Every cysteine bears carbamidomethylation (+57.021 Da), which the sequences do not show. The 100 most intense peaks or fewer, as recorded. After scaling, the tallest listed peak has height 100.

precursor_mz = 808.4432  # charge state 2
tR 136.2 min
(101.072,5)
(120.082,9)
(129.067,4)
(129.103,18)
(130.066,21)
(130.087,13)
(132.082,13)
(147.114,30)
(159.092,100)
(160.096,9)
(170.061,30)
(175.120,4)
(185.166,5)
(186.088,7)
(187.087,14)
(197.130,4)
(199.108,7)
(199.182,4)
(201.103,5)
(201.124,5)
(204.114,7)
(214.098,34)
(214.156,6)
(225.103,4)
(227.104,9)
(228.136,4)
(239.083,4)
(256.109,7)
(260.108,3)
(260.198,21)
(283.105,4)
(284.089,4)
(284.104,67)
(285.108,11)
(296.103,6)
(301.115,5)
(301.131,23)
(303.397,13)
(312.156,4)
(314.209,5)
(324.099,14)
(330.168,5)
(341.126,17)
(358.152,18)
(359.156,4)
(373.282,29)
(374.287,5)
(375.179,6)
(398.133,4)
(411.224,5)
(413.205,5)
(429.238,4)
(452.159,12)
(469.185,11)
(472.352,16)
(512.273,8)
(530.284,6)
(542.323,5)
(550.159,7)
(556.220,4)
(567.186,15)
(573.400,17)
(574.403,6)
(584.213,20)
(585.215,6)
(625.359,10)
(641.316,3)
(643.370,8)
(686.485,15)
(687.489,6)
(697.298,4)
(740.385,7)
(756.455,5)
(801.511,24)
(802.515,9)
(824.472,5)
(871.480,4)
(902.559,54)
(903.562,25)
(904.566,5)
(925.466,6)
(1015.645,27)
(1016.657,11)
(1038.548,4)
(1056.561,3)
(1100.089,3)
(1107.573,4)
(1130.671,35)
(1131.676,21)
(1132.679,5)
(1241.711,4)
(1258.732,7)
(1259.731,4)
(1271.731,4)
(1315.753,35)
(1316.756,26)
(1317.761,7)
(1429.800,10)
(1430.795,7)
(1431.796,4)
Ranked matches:
1. WNGQDLTDLTVLIK, 99%
Modifications: none
Molecular formula: C73H118N18O23
Precursor mass error: +6.3 ppm
Share of listed intensity explained: 69%
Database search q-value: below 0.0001
Protein's organism: Drosophila melanogaster
Measured neutral mass: 1614.872 Da
Order not shown by the fragments: none
What each peak is: 147.114 is y1, 260.198 is y2, 373.282 is y3, 472.352 is y4, 573.400 is y5, 686.485 is y6, 801.511 is y7, 902.559 is y8, 1015.645 is y9, 1130.671 is y10, 1258.732 is y11, 1315.753 is y12, 1429.800 is y13, 301.131 is b2, 358.152 is b3, 129.103 is y1-H2O, 130.087 is y1-NH3, 1241.711 is y11-NH3, 284.104 is b2-NH3, 341.126 is b3-NH3, 469.185 is b4-NH3, 584.213 is b5-NH3, 697.298 is b6-NH3, 186.088 is int(GQ), 201.124 is int(TV), 301.115 is int(GQD), 312.156 is int(DLT-H2O), 314.209 is int(LTV), 330.168 is int(DLT), 429.238 is int(DLTV), 101.072 is imm(Q), 159.092 is imm(W), 160.096 is imm(W) 13C, 285.108 is b2-NH3 13C, 359.156 is b3 13C, 374.287 is y3 13C, 574.403 is y5 13C, 585.215 is b5-NH3 13C, 687.489 is y6 13C, 802.515 is y7 13C, 903.562 is y8 13C, 904.566 is y8 13C2, 1016.657 is y9 13C, 1131.676 is y10 13C, 1132.679 is y10 13C2, 1259.731 is y11 13C, 1316.756 is y12 13C, 1317.761 is y12 13C2, 1430.795 is y13 13C, 1431.796 is y13 13C2

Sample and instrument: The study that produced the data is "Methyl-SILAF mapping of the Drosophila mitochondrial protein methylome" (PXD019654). This sample is of Drosophila melanogaster origin. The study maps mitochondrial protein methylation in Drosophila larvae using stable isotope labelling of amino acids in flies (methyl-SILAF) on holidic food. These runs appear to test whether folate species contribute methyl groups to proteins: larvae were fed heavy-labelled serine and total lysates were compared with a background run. Digestion protease: trypsin. Fragmentation was carried out by HCD.